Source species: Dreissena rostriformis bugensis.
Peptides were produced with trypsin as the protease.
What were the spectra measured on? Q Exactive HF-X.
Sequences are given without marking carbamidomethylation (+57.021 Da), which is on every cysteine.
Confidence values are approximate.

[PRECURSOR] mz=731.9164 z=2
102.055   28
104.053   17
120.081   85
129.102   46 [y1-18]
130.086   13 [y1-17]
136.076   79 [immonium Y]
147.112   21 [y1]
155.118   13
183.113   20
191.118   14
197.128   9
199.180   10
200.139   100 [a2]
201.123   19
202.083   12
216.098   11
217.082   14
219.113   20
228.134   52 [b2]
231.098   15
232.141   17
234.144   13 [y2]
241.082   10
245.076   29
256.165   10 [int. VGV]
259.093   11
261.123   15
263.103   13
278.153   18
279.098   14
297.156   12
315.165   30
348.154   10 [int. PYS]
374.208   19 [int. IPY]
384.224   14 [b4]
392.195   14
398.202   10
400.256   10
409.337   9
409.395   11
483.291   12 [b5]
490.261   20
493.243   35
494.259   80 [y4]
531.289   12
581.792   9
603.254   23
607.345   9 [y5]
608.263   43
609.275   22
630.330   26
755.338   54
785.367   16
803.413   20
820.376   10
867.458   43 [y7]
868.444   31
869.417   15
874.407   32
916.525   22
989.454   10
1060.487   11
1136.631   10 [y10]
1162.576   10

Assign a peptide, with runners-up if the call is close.
NIVGVIPYLPYSK
How sure: very high
Apparently also in the isolation window: ISNITEEEYDELFDTNMK [z=3] - b2 = 201.123, y2 = 278.153, b3 = 315.165, y3 = 392.195, y4 = 493.243, y6 = 755.338